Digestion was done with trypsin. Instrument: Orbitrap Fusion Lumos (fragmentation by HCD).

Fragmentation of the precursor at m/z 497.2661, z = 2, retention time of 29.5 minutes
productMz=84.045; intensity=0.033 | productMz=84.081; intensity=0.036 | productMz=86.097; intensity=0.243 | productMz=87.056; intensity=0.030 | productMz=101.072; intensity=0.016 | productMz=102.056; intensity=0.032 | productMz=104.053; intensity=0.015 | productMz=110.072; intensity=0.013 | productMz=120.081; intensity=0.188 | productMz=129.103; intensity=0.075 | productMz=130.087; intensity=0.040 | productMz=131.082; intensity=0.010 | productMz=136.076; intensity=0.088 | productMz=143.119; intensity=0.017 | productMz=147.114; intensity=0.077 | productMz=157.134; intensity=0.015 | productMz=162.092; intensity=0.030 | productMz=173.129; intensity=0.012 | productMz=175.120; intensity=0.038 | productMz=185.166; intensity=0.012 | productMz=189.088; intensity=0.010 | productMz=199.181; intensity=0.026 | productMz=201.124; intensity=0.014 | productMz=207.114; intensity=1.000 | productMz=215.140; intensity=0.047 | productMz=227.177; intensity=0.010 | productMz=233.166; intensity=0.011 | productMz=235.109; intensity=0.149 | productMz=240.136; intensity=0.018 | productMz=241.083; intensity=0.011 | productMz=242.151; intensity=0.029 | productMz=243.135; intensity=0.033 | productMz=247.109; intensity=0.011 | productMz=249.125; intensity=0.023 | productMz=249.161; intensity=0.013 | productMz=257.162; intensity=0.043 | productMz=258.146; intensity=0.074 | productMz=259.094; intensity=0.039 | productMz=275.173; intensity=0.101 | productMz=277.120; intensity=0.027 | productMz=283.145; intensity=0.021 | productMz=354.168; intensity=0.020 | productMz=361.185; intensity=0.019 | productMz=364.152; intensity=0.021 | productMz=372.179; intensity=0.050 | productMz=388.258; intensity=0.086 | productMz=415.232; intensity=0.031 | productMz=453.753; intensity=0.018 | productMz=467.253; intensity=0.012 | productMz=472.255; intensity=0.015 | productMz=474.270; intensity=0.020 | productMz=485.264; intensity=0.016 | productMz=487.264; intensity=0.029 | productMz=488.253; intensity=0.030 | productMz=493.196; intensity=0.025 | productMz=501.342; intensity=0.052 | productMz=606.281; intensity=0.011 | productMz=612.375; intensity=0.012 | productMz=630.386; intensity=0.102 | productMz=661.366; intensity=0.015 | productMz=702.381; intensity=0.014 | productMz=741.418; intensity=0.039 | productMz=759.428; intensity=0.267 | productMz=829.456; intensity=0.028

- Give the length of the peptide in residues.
  8 residues in total.

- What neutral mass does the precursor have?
  With 1.00728 as the proton mass, (m/z − 1.00728) × 2 = 992.518 Da.

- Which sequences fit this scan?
  SFEEIIQK
Match probability: 99%

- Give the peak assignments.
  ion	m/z
E-H2O immonium	84.045
K-NH3 immonium	84.081
L/I immonium	86.097
Q immonium	101.072
E immonium	102.056
F immonium	120.081
y1-H2O+	129.103
y1-NH3+	130.087
y1+	147.114
internal II-CO	199.181
a2+	207.114
internal EI-CO	215.140
internal II	227.177
b2+	235.109
internal EE-H2O	241.083
internal IQ	242.151
internal EI	243.135
internal FE-CO	249.125
y2-H2O+	257.162
y2-NH3+	258.146
internal EE	259.094
y2+	275.173
internal FE	277.120
internal EEI-H2O	354.168
b3+	364.152
internal EEI	372.179
y3+	388.258
y7++	453.753
internal EEII	485.264
b4+	493.196
y4+	501.342
b5+	606.281
y5-H2O+	612.375
y5+	630.386
y6-H2O+	741.418
y6+	759.428

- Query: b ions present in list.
  b2, b3, b4 and b5.